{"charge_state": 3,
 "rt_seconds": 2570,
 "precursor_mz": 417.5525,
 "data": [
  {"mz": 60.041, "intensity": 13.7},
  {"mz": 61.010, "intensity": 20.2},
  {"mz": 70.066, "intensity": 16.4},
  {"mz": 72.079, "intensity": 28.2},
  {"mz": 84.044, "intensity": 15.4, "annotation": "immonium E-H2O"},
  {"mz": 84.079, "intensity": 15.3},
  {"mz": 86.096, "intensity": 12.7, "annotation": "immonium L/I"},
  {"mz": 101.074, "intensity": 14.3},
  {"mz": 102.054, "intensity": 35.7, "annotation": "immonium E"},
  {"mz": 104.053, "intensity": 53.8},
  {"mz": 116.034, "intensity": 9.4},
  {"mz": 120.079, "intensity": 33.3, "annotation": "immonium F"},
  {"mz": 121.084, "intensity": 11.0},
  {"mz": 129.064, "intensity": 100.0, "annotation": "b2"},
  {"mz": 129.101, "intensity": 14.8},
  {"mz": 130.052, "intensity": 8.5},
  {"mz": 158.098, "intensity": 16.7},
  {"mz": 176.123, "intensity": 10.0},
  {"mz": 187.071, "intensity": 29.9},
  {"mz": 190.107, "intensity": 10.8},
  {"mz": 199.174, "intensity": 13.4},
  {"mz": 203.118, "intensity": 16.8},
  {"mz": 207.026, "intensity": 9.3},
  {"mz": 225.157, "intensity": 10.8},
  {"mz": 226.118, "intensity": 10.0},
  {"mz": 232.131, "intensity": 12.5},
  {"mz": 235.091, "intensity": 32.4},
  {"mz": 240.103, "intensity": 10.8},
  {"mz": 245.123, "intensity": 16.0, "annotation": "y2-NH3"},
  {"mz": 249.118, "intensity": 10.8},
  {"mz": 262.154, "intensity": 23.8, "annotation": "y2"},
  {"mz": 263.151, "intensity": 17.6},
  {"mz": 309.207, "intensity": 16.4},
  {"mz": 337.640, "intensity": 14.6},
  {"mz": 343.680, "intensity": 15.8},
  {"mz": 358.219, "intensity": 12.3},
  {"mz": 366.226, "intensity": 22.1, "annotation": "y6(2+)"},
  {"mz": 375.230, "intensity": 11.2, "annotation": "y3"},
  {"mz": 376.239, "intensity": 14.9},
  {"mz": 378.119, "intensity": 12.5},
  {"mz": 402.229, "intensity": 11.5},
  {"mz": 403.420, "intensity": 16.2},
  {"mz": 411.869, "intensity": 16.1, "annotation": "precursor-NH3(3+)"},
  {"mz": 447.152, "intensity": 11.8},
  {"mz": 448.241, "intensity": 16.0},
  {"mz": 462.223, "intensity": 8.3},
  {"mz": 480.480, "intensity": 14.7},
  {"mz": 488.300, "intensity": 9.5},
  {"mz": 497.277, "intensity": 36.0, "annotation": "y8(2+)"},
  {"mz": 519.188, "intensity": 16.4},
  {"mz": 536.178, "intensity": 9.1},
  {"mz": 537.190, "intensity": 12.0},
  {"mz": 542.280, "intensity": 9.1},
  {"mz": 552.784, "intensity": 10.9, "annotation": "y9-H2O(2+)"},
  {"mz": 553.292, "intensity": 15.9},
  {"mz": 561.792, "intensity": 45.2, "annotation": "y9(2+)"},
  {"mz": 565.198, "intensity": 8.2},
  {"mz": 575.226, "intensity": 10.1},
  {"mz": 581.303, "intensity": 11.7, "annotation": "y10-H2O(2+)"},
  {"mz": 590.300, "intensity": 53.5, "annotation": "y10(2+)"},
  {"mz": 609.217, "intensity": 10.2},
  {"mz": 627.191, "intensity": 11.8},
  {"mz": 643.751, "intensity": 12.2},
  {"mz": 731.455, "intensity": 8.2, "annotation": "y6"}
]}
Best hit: AGEFDDKLISR (prob. 0.99)
Mods: none
Chemical formula: C54H87N15O19
Calculated monoisotopic mass: 1249.6303 Da
Error: +4.3 ppm
Explained intensity: 39%
Cleavages seen: 6 of 10
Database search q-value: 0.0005
Residues the ladder does not order: F4-D5, D6-L8, S10-R11

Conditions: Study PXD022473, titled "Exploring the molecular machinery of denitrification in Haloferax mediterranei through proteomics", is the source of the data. Source species: Haloferax mediterranei ATCC 33500. The sample: strain: R-4 (ATCC 33500); material: membrane fraction (detergent micelles); genotype: wild type; treatment: anaerobic with 50 mM nitrate (denitrifying); time: 6 days anaerobic incubation; medium: 20% salt water with 0.5% yeast extract; extract: Triton X-100 solubilised membrane proteins; method: reversed-phase peptide LC, positive ESI QTOF, Auto MS/MS. Protease: trypsin. Fragmented by CID.